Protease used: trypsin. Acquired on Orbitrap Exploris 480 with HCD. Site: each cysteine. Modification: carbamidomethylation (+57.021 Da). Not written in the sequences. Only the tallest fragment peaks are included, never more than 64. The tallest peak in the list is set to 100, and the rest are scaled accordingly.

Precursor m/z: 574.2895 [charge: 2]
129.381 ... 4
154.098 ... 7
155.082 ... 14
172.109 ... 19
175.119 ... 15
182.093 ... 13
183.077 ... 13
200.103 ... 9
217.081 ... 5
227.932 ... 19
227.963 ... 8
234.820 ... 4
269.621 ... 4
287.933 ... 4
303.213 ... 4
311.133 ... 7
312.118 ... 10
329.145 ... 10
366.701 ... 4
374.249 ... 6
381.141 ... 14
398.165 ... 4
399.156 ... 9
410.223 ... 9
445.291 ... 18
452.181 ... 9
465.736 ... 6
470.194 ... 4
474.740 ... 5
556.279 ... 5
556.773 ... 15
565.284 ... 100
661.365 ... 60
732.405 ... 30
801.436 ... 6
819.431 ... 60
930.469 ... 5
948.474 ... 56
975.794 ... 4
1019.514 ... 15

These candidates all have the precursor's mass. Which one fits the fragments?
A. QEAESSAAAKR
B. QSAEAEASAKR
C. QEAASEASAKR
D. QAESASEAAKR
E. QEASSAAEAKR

Result: D, QAESASEAAKR. The number of matched b and y ions is 8 for A, 7 for B, 8 for C, 14 for D and 9 for E.

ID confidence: confident, 99%
Fragment assignments: prec-H2O²⁺ at 565.284, y6 at 661.365, y8 at 819.431, y9 at 948.474, y7 at 732.405, a2 at 172.109, y4 at 445.291, y1 at 175.119, y10 at 1019.514, b2-H2O at 182.093, b2-NH3 at 183.077, b3 at 329.145, b3-NH3 at 312.118, y8²⁺ at 410.223, b4-NH3 at 399.156, b2 at 200.103, b3-H2O at 311.133, y3 at 374.249, y8-H2O at 801.436, y9-H2O²⁺ at 465.736, y9-H2O at 930.469, y9²⁺ at 474.740, int ES at 217.081, y2 at 303.213, b5-NH3 at 470.194, b4-H2O at 398.165, y7²⁺ at 366.701